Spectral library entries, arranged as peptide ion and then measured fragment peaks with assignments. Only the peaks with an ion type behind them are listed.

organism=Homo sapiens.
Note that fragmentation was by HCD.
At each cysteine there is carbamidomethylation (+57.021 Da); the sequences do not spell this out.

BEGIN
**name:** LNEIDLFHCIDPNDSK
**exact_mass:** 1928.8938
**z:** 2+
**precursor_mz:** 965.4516
110.071 : 16 (H immonium)
120.081 : 11 (F immonium)
129.102 : 13 (y1-H2O)
130.086 : 7 (y1-NH3)
147.112 : 14 (y1)
211.106 : 6 (b2-NH3)
212.101 : 5 (internal PN)
216.133 : 6 (y2-H2O)
228.134 : 28 (b2)
234.144 : 37 (y2)
244.092 : 11 (internal NE)
285.133 : 4 (internal FH)
298.094 : 5 (internal HC)
327.129 : 13 (internal DPN)
340.150 : 10 (b3-NH3)
349.171 : 14 (y3)
357.175 : 38 (b3)
414.160 : 5 (internal PNDS)
463.214 : 7 (y4)
472.202 : 6 (internal NEID)
526.206 : 17 (internal HCID)
542.255 : 8 (y5-H2O)
543.241 : 10 (y9^2)
560.266 : 100 (y5)
568.262 : 4 (b5-NH3)
585.286 : 12 (b5)
675.291 : 11 (y6)
788.370 : 7 (y7)
948.407 : 13 (y8)
982.500 : 7 (b8)
1085.463 : 16 (y9)
1142.528 : 6 (b9)
1232.528 : 10 (y10)
1370.636 : 23 (b11)
1460.644 : 6 (y12)
END
Confidence: 0.99

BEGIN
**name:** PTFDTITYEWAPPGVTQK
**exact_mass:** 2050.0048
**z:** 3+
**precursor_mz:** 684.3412
101.071 : 13 (Q immonium)
102.055 : 14 (E immonium)
120.081 : 52 (F immonium)
129.102 : 23 (y1-H2O)
130.086 : 8 (y1-NH3)
136.075 : 58 (Y immonium)
147.112 : 12 (y1)
155.081 : 6 (internal PG)
159.091 : 82 (W immonium)
171.112 : 8 (a2)
173.128 : 9 (internal VT-CO)
181.096 : 6 (b2-H2O)
187.144 : 7 (internal TI-CO)
197.128 : 16 (internal TI-H2O)
199.107 : 11 (b2)
201.123 : 14 (internal VT)
215.138 : 10 (internal TI)
221.128 : 6 (internal TF-CO)
237.121 : 7 (internal TY-CO)
249.123 : 6 (internal TF)
254.150 : 7 (internal PGV)
265.117 : 8 (internal TY)
293.112 : 6 (internal YE)
315.187 : 6 (y6^2)
351.202 : 9 (internal PPGV)
363.710 : 24 (y7^2)
376.221 : 11 (y3)
387.163 : 6 (internal EWA)
461.201 : 23 (b4)
532.312 : 6 (y5)
544.238 : 18 (b5-H2O)
562.246 : 10 (b5)
629.361 : 36 (y6)
657.326 : 7 (b6-H2O)
675.330 : 8 (b6)
708.405 : 6 (y7-H2O)
726.413 : 100 (y7)
758.371 : 12 (b7-H2O)
776.386 : 6 (b7)
797.450 : 12 (y8)
END
Confidence: 0.99

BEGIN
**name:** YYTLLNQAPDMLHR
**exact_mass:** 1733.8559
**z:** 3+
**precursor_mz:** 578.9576
136.076 : 83 (Y immonium)
175.119 : 29 (y1)
187.144 : 19 (internal TL-CO)
197.129 : 7 (internal TL-H2O)
199.180 : 13 (internal LL-CO)
213.086 : 6 (internal PD)
215.139 : 18 (internal TL)
227.175 : 8 (internal LL)
228.134 : 8 (internal LN)
243.109 : 9 (internal NQ)
251.149 : 6 (internal LH)
299.139 : 44 (a2)
312.181 : 6 (y2)
327.135 : 9 (b2)
384.693 : 8 (y6^2)
410.170 : 6 (b3-H2O)
425.264 : 6 (y3)
428.181 : 5 (b3)
541.267 : 5 (b4)
556.302 : 28 (y4)
671.330 : 9 (y5)
750.389 : 6 (b6-H2O)
751.361 : 6 (b6-NH3)
768.381 : 100 (b6)
839.417 : 23 (y7)
950.460 : 6 (b8-NH3)
967.476 : 13 (b8)
1081.520 : 16 (y9)
1194.620 : 6 (y10)
END
Confidence: 0.99

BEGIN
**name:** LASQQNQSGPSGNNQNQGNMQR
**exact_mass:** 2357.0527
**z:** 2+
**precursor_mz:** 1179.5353
175.119 : 32 (y1)
185.129 : 10 (b2)
216.098 : 15 (internal SQ)
243.108 : 10 (internal QN)
303.177 : 29 (y2)
344.156 : 11 (internal SQQ)
371.166 : 11 (internal QQN)
382.206 : 9 (b4-H2O)
434.217 : 35 (y3)
458.198 : 5 (internal SQQN)
528.277 : 16 (b5)
548.262 : 23 (y4)
605.282 : 86 (y5)
625.294 : 9 (b6-NH3)
642.318 : 13 (b6)
716.312 : 9 (y6-NH3)
733.336 : 47 (y6)
753.350 : 18 (b7-NH3)
770.377 : 17 (b7)
830.357 : 11 (y7-NH3)
840.386 : 13 (b8-NH3)
847.383 : 51 (y7)
857.415 : 9 (b8)
897.406 : 10 (b9-NH3)
958.422 : 8 (y8-NH3)
971.412 : 5 (y18-NH3^2)
975.442 : 23 (y8)
1072.463 : 9 (y9-NH3)
1089.481 : 32 (y9)
1171.013 : 19 (prec-NH3^2)
1203.526 : 18 (y10)
1243.519 : 9 (y11-NH3)
1260.545 : 47 (y11)
1427.603 : 17 (y13-NH3)
1444.635 : 67 (y13)
1484.641 : 19 (y14-NH3)
1501.653 : 100 (y14)
1588.686 : 89 (y15)
1699.736 : 19 (y16-NH3)
1716.753 : 20 (y16)
1813.759 : 10 (y17-NH3)
1830.795 : 27 (y17)
END
Confidence: 0.99